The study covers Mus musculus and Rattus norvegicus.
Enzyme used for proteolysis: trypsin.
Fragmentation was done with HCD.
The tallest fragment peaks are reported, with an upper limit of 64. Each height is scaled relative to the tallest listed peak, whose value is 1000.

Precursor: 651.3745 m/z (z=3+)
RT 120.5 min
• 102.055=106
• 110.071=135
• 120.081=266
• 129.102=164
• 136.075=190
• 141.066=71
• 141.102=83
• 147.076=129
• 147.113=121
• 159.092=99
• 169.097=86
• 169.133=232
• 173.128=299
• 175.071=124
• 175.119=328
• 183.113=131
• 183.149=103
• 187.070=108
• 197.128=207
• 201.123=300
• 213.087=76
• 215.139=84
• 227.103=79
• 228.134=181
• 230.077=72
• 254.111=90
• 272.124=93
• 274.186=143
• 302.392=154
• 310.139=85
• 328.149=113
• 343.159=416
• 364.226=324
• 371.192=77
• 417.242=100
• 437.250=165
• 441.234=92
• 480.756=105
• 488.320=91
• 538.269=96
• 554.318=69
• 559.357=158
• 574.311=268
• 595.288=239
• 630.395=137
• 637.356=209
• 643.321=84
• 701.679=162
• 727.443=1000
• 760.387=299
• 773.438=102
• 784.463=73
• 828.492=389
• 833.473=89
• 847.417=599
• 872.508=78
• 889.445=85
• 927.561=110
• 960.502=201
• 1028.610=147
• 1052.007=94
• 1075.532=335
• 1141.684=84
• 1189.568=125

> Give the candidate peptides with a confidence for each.
1) SSPVPETILTVTPAATVLR: very strong, 99%

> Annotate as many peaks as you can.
{"y7": 727.443, "y8": 828.492, "y1": 175.119, "y7(2+)": 364.226, "int(PVPETI)": 637.356, "y5": 559.357, "y10": 1028.610, "y6": 630.395, "a2": 147.076, "b2": 175.071, "int(PET)": 328.149, "y9": 927.561, "Imm-E": 102.055, "b3": 272.124, "int(PETI)": 441.234, "y4": 488.320, "b3-H2O": 254.111, "int(PET-H2O)": 310.139, "y11": 1141.684, "b4": 371.192, "int(PETIL)": 554.318}

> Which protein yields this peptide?
Protein ELFN1 (Elfn1, Q8C8T7, Mus musculus), residues 674 to 692 (not unique: other genes encoding it, 1).